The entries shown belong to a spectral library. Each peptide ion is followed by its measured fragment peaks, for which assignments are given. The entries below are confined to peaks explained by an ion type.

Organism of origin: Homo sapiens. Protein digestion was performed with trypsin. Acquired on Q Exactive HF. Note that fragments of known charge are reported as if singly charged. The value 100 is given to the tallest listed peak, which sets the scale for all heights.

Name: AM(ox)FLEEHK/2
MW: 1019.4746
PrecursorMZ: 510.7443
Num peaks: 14
147.112 81 y1
155.081 46 b2-CH4SO
219.080 68 b2
266.159 50 y2-H2O
284.171 83 y2
366.145 20 b3
395.202 15 y3-H2O
413.215 19 y3
524.247 20 y4-H2O
542.253 36 y4
655.333 37 y5
673.317 13 b6-CH4SO
784.398 20 y6-H2O
802.406 100 y6
Estimated probability: 0.99